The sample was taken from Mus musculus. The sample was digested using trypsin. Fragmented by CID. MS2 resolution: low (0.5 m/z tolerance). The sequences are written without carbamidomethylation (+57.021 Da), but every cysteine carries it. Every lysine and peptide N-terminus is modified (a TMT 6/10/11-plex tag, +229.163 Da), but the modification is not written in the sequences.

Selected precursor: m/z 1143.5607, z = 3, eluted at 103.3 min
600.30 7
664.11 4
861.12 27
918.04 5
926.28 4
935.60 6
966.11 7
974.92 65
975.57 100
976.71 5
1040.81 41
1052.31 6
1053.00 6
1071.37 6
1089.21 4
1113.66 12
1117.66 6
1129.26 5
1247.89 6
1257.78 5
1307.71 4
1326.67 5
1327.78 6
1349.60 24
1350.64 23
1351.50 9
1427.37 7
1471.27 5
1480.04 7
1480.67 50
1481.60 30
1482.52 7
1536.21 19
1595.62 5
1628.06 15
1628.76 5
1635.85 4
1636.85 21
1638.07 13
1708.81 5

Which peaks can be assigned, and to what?
600.30 (b_3), 861.12 (b_14²⁺), 966.11 (b_16-H2O²⁺), 974.92 (b_16²⁺), 1040.81 (b_17²⁺), 1089.21 (b_18²⁺), 1247.89 (b_21²⁺), 1257.78 (y_22²⁺), 1326.67 (b_10), 1327.78 (b_22²⁺), 1349.60 (y_11), 1480.67 (y_12), 1481.60 (y_12 M+1), 1536.21 (y_27²⁺), 1595.62 (y_13), 1628.06 (b_27²⁺), 1708.81 (y_14)

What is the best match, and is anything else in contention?
ELQESVRPSAPPAELDMPTSECVVCLER
ID confidence: near certain, 99%